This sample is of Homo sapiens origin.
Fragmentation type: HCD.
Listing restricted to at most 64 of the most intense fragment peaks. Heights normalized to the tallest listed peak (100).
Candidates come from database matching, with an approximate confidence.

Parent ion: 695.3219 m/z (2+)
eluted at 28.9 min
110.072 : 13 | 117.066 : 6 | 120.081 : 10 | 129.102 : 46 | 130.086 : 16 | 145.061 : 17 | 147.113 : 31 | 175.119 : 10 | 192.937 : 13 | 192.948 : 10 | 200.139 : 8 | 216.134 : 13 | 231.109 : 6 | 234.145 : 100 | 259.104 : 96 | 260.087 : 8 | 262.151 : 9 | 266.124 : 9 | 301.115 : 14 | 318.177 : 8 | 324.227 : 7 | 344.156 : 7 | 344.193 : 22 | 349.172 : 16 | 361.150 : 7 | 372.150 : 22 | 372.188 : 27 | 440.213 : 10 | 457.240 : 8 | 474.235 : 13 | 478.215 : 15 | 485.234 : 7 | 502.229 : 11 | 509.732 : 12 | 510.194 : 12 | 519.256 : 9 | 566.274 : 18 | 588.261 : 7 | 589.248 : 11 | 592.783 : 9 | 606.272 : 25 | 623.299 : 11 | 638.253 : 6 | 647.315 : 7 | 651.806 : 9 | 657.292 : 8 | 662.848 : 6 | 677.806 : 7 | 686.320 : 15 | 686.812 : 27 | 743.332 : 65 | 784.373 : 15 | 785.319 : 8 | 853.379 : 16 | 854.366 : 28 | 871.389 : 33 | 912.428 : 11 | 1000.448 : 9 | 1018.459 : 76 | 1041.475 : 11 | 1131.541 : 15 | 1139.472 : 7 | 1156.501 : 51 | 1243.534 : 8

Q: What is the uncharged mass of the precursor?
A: 1388.629 Da. Working: subtract the proton mass 1.00728 from the m/z, then multiply by 2.

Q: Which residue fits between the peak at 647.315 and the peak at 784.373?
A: The step is 137.058; histidine (H) has residue mass 137.059 and matches it.

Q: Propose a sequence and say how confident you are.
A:
1) SGNLFQHQEDSK (prob. 99%)

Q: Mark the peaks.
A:
* 147.113 = y1
* 234.145 = y2
* 349.172 = y3
* 478.215 = y4
* 606.272 = y5
* 743.332 = y6
* 871.389 = y7
* 1018.459 = y8
* 509.732 = y8^2+
* 1131.541 = y9
* 566.274 = y9^2+
* 623.299 = y10^2+
* 651.806 = y11^2+
* 145.061 = b2
* 259.104 = b3
* 372.188 = b4
* 519.256 = b5
* 647.315 = b6
* 784.373 = b7
* 912.428 = b8
* 1041.475 = b9
* 1156.501 = b10
* 1243.534 = b11
* 129.102 = y1-H2O
* 130.086 = y1-NH3
* 216.134 = y2-H2O
* 588.261 = y5-H2O
* 589.248 = y5-NH3
* 853.379 = y7-H2O
* 854.366 = y7-NH3
* 1000.448 = y8-H2O
* 502.229 = b5-NH3
* 1139.472 = b10-NH3
* 117.066 = a2
* 231.109 = a3
* 344.193 = a4
* 686.320 = precursor-H2O^2+
* 686.812 = precursor-NH3^2+
* 266.124 = internal QH
* 510.194 = internal HQED
* 110.072 = imm(H)
* 120.081 = imm(F)

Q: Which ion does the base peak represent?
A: m/z 234.145, ion y2, the last 2 residues (SK), charge 1+.

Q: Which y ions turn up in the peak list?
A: y1, y2, y3, y4, y5, y6, y7, y8, y9, y10 and y11.

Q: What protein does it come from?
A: Protein Niban 2 (NIBAN2, Q96TA1), residues 72 to 83.